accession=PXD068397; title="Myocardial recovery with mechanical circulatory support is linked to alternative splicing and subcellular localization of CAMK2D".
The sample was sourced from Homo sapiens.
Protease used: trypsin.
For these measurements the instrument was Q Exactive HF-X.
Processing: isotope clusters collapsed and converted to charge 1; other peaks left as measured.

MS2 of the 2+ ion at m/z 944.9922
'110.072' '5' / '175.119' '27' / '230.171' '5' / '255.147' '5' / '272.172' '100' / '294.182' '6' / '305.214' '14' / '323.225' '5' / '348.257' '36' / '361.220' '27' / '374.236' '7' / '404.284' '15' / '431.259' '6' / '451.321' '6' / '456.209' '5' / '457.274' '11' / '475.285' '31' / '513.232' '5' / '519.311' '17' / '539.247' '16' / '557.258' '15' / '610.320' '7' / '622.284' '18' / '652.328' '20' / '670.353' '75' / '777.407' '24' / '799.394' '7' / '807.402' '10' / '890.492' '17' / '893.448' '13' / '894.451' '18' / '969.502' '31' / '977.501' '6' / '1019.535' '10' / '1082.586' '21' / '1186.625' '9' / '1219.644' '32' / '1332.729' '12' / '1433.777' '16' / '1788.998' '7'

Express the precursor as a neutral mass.
Using (m/z − 1.00728) × 2, the mass is 1887.970 Da.

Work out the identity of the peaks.
110.07 is imm H, 175.12 is y1, 305.21 is whole tag, 361.22 is y3, 456.21 is b1, 539.25 is b2-H2O, 557.26 is b2, 610.32 is b8^2, 652.33 is b3-H2O, 799.39 is y7, 807.40 is b4, 969.50 is y9, 977.50 is b6, 1082.59 is y10, 1219.64 is b8, 1332.73 is y12, 1433.78 is y13

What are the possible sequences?
(+304.21)-C(+47.98)TLHLGIEPPDSVR
ID confidence: 0.90